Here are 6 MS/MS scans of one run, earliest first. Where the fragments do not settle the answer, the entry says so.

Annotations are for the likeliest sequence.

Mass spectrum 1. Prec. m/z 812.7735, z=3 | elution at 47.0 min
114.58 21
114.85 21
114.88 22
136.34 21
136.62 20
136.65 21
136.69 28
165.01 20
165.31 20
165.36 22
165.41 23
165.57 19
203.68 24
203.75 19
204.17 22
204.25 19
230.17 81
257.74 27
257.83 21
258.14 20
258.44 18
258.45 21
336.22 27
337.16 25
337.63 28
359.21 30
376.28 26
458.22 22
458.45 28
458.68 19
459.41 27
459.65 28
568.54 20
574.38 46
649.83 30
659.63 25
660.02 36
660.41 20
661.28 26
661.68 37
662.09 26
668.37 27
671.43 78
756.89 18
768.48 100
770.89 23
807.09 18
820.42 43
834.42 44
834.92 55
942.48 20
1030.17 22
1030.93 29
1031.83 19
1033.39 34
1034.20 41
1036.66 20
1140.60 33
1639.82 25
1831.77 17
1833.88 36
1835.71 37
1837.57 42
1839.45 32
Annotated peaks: 376.28 = y(1); 574.38 = y(3); 671.43 = y(4); 336.22 = y(4)++; 768.48 = y(5); 359.21 = b(1); 834.42 = b(14)++; 942.48 = b(6)-NH3; 230.17 = cleaved tag; 834.92 = b(14)++ M+1
Interpretation: (tmt)-EQTSQRPGGSGPQQPPPTK(tmt) as its M+1 isotope, fairly confident, 85%

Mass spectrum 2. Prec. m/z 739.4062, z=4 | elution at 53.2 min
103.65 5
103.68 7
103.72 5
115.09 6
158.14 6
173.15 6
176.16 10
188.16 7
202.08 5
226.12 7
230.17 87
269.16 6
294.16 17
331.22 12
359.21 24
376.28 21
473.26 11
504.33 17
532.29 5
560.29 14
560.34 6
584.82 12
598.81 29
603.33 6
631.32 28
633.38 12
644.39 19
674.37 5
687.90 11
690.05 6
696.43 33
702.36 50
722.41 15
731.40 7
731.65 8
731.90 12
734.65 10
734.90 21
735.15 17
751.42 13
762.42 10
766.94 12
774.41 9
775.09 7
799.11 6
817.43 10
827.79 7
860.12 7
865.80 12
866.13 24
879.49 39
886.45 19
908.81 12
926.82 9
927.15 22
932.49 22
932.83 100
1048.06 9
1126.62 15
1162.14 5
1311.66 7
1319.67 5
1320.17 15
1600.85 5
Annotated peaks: 376.28 = y(1); 504.33 = y(2); 633.38 = y(3); 762.42 = y(4); 560.34 = y(5)++; 644.39 = y(7)++; 687.90 = y(8)++; 766.94 = y(10)++; 879.49 = y(12)++; 690.05 = y(15)+++; 1126.62 = y(17)++; 751.42 = y(17)+++; 1162.14 = y(18)++; 775.09 = y(18)+++; 827.79 = y(20)+++; 865.80 = y(21)+++; 359.21 = b(1); 473.26 = b(2); 560.29 = b(3); 631.32 = b(4); 702.36 = b(5); 886.45 = b(7); 598.81 = b(10)++; 731.40 = b(18)+++; 774.41 = b(19)+++; 817.43 = b(20)+++; 860.12 = b(21)+++; 331.22 = a(1); 532.29 = a(3); 603.33 = a(4); 674.37 = a(5); 734.65 = precursor-H2O++++; 734.90 = precursor-NH3++++; 202.08 = internal NS; 226.12 = internal PQ; 230.17 = cleaved tag; 735.15 = precursor-NH3++++ M+1; 866.13 = y(21)+++ M+1
Interpretation: (tmt)-ENSAAPSPGRPQSASPAK(tmt)EEQK(tmt) as its M+1 isotope, confident, 99%

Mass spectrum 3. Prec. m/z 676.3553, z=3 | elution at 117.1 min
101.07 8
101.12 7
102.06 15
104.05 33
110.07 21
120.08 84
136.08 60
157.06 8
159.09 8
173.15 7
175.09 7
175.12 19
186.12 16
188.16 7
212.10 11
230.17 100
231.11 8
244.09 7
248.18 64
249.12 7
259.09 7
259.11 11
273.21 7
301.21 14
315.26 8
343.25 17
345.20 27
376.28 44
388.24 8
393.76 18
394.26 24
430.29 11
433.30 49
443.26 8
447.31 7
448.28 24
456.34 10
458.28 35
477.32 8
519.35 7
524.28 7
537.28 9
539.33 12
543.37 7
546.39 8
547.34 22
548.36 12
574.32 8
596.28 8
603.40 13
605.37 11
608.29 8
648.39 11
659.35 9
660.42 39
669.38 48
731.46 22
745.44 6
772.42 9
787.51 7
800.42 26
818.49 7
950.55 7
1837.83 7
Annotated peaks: 376.28 = y(1); 433.30 = y(2); 546.39 = y(3); 603.40 = y(4); 660.42 = y(5); 731.46 = y(6); 818.49 = y(7); 345.20 = b(1); 458.28 = b(2); 669.38 = b(4); 800.42 = b(5); 430.29 = a(2); 772.42 = a(5); 104.05 = Imm-M; 120.08 = Imm-F; 230.17 = cleaved tag
Interpretation: (tmt)-DIPNMFM(ox)DSAGGLGK(tmt), fairly confident, 90%

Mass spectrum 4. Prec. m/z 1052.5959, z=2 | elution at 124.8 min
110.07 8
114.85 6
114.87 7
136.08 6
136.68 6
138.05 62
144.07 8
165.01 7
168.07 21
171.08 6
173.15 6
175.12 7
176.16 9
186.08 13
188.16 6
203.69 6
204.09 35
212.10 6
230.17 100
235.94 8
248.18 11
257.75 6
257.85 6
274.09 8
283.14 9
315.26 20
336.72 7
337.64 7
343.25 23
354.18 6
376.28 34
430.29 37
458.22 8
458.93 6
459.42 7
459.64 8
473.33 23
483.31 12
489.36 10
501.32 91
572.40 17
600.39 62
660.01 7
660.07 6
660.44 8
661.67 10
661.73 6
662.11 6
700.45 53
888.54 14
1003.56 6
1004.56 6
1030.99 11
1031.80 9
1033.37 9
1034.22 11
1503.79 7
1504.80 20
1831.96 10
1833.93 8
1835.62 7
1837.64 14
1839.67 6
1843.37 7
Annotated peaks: 376.28 = y(1); 489.36 = y(2); 700.45 = y(4); 888.54 = y(6); 1003.56 = y(7); 1503.79 = y(12); 343.25 = b(1); 430.29 = b(2); 501.32 = b(3); 600.39 = b(4); 483.31 = b(3)-H2O; 315.26 = a(1); 473.33 = a(3); 572.40 = a(4); 283.14 = internal PAN; 354.18 = internal PANA; 230.17 = cleaved tag; 1004.56 = y(7) M+1; 1504.80 = y(12) M+1
Interpretation: (tmt)-ISAVPANAFDSTPNLK(tmt) as its M+1 isotope, confident, 98%

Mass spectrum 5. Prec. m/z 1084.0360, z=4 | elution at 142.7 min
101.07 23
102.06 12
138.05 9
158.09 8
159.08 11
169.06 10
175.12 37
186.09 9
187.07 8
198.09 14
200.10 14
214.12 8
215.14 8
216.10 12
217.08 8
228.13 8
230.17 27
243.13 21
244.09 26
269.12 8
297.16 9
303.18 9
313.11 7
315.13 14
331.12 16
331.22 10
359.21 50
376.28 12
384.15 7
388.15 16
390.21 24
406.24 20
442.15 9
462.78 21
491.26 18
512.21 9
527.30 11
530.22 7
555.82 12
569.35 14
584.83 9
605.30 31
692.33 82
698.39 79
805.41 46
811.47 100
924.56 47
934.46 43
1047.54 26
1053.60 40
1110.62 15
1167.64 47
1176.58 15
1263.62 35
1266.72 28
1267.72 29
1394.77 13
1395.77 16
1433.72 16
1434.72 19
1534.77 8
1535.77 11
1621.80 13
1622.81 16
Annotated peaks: 175.12 = y(1); 303.18 = y(2); 390.21 = y(3); 491.26 = y(4); 605.30 = y(5); 692.33 = y(6); 805.41 = y(7); 934.46 = y(8); 1047.54 = y(9); 1176.58 = y(10); 1263.62 = y(11); 1433.72 = y(13); 1534.77 = y(14); 1621.80 = y(15); 359.21 = b(1); 569.35 = b(3); 698.39 = b(4); 811.47 = b(5); 924.56 = b(6); 1053.60 = b(7); 1110.62 = b(8); 1167.64 = b(9); 1266.72 = b(10); 1394.77 = b(11); 158.09 = y(1)-NH3; 331.22 = a(1); 159.08 = internal GT; 169.06 = internal EG-H2O; 186.09 = internal QG; 187.07 = internal EG; 198.09 = internal SQ-H2O; 214.12 = internal GGV; 215.14 = internal LE-CO; 216.10 = internal SQ; 217.08 = internal SE; 228.13 = internal VQ; 243.13 = internal LE; 244.09 = internal QD; 313.11 = internal SQD-H2O; 331.12 = internal SQD; 388.15 = internal GSQD; 101.07 = Imm-Q; 102.06 = Imm-E; 230.17 = cleaved tag; 1267.72 = b(10) M+1; 1395.77 = b(11) M+1; 1434.72 = y(13) M+1; 1535.77 = y(14) M+1; 1622.81 = y(15) M+1
Interpretation: (tmt)-EPLELLEGGVQGTGDAQ(deam)ADVGSQDLSTGLSELEISNTSQR as its M+2 isotope, doubtful, 30%; alternatively (tmt)-EPLELLEGGVQGTGDAQADVGSQ(deam)DLSTGLSELEISNTSQR as its M+2 isotope, doubtful, 30%; alternatively (tmt)-EPLELLEGGVQGTGDAQADVGSQDLSTGLSELEISNTSQR as its M+3 isotope, doubtful, 25%; alternatively (tmt)-EPLELLEGGVQ(deam)GTGDAQADVGSQDLSTGLSELEISNTSQR as its M+2 isotope, doubtful, 5%

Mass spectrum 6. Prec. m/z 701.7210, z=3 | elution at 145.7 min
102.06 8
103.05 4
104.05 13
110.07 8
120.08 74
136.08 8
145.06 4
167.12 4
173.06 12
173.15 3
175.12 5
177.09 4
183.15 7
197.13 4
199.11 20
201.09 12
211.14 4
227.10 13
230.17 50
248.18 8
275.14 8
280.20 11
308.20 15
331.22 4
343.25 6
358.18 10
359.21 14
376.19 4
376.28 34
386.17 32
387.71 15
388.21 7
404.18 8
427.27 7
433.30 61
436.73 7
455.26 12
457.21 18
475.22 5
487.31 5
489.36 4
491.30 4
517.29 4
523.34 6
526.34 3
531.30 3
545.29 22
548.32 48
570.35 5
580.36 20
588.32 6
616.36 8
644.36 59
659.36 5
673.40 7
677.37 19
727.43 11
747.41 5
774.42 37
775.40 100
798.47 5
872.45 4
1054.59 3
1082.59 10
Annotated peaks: 376.28 = y(1); 433.30 = y(2); 548.32 = y(3); 677.37 = y(4); 774.42 = y(5); 387.71 = y(5)++; 359.21 = b(1); 545.29 = b(2); 644.36 = b(3); 775.40 = b(4); 872.45 = b(5); 1082.59 = b(7); 531.30 = y(3)-NH3; 659.36 = y(4)-H2O; 331.22 = a(1); 517.29 = a(2); 616.36 = a(3); 747.41 = a(4); 1054.59 = a(7); 145.06 = internal N(deam)G-CO; 173.06 = internal N(deam)G; 183.15 = internal PI-CO; 197.13 = internal VP; 199.11 = internal PE-CO; 211.14 = internal PI; 227.10 = internal PE; 308.20 = internal PPI; 455.26 = internal PPIF; 102.06 = Imm-E; 104.05 = Imm-M; 120.08 = Imm-F; 230.17 = cleaved tag
Interpretation: (tmt)-EWVMPPIFVPEN(deam)GK(tmt) as its M+1 isotope, fairly confident, 90%

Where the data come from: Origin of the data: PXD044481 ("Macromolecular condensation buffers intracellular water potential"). The sample analysed here came from Mus musculus. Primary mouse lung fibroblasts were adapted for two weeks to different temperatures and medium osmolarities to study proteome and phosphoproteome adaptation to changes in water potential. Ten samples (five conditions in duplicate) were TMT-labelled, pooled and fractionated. Conditions of this sample: material: primary lung fibroblasts; tmt channels: control, hypoosmotic, hyperosmotic, low temperature, high temperature (duplicates) mixed in one run. Protein cleavage by trypsin. Instrument: Q Exactive; fragmentation: HCD.